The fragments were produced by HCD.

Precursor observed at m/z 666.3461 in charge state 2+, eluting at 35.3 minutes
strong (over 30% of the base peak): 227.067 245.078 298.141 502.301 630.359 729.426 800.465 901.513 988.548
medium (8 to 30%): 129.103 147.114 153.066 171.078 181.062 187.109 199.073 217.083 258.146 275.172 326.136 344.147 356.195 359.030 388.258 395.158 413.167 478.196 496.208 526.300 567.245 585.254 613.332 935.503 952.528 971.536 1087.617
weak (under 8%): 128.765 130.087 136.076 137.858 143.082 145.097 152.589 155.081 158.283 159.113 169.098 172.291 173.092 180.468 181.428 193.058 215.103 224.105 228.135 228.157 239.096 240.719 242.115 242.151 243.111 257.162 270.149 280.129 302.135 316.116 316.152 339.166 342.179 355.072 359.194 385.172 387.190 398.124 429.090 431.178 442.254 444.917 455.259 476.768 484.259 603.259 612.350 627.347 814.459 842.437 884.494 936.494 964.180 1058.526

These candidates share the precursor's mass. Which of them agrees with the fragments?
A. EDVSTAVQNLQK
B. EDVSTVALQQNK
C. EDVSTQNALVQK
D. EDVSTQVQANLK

Final answer: A, EDVSTAVQNLQK. Counting the matched b and y ions gives 14 for A, 9 for B, 9 for C and 8 for D.

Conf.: very high
Fragment ions: 129.103 [y1-H2O]; 130.087 [y1-NH3]; 145.097 [internal TA-CO]; 147.114 [y1]; 155.081 [internal TA-H2O]; 159.113 [internal VS-CO]; 169.098 [internal VS-H2O]; 173.092 [internal TA]; 187.109 [internal VS]; 215.103 [internal DV]; 217.083 [a2]; 227.067 [b2-H2O]; 228.135 [internal VQ]; 242.151 [internal LQ]; 243.111 [internal QN]; 245.078 [b2]; 257.162 [y2-H2O]; 258.146 [y2-NH3]; 275.172 [y2]; 302.135 [internal DVS]; 316.152 [a3]; 326.136 [b3-H2O]; 342.179 [internal VQN]; 344.147 [b3]; 356.195 [internal QNL]; 359.194 [internal VSTA]; 388.258 [y3]; 413.167 [b4-H2O]; 431.178 [b4]; 442.254 [y8-H2O^2+]; 502.301 [y4]; 585.254 [b6-H2O]; 603.259 [b6]; 613.332 [y5-NH3]; 630.359 [y5]; 729.426 [y6]; 800.465 [y7]; 884.494 [y8-NH3]; 901.513 [y8]; 988.548 [y9]; 1087.617 [y10]